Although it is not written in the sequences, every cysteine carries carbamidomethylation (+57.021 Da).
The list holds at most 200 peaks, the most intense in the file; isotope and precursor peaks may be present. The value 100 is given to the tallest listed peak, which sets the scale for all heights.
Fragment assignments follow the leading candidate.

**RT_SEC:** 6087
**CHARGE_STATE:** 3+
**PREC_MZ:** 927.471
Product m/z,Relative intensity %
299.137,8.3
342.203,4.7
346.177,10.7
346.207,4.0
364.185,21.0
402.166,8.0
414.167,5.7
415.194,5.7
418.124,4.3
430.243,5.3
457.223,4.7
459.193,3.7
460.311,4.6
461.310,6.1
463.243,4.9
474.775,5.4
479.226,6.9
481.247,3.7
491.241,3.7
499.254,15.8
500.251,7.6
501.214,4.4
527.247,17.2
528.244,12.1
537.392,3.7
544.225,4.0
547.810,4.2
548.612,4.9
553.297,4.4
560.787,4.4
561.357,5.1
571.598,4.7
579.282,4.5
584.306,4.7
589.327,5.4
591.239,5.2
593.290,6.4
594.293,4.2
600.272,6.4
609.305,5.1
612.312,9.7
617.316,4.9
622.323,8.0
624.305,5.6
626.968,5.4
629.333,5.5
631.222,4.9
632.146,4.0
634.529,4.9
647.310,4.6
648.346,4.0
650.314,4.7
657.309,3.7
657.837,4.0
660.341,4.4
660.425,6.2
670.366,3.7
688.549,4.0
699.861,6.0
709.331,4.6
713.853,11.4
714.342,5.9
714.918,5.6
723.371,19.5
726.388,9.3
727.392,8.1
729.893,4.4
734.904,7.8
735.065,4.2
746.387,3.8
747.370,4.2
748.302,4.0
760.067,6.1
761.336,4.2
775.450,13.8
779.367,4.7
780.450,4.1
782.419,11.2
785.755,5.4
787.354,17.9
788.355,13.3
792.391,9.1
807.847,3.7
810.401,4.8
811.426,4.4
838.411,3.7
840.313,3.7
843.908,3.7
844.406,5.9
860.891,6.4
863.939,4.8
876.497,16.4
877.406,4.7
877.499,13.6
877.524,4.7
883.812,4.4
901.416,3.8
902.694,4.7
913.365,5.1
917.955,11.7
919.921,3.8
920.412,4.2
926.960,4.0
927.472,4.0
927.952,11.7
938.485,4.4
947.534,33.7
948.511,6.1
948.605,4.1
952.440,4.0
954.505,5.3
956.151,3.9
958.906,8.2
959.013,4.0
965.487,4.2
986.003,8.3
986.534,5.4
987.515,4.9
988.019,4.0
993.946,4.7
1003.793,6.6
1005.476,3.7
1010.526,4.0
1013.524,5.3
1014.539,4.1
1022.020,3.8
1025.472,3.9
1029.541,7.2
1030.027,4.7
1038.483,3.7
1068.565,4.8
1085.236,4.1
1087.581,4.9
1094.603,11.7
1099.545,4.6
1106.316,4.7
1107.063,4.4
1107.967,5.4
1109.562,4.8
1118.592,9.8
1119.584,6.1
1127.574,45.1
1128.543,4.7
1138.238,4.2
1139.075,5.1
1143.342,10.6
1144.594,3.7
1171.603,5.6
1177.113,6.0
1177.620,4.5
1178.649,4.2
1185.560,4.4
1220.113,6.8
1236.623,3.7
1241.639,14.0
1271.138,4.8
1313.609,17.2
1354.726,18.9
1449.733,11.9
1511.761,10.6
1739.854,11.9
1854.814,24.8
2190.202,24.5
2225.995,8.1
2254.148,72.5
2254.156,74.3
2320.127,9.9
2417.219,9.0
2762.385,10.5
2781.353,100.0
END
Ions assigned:
m/z 346.177: b3-18
m/z 364.185: b3
m/z 414.167: internal SYY
m/z 430.243: y8-17^2
m/z 460.311: y4
m/z 479.226: internal LM(ox)FA
m/z 499.254: a4
m/z 527.247: b4
m/z 547.810: y10^2
m/z 561.357: y5
m/z 612.312: y11-18^2
m/z 624.305: b5
m/z 660.425: y6
m/z 723.371: b6
m/z 775.450: y7
m/z 792.391: b7-18
m/z 810.401: b7
m/z 876.497: y8
m/z 877.499: y8+i
m/z 927.472: parent^3
m/z 947.534: y9
m/z 986.003: y17^2
m/z 1094.603: y10
m/z 1118.592: y20-18^2
m/z 1127.574: y20^2
m/z 1241.639: y11
m/z 1313.609: b11
m/z 1354.726: y12
m/z 2254.156: y20
m/z 2417.219: y21
Putative peptide: ISYYPVSPNYEILM(ox)FATDVTSIIK
ID confidence: firm
PTMs: oxidation on M14 | Intensity explained: 31% | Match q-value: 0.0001

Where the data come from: Peptides were generated by digestion with trypsin. Data acquired on timsTOF Pro.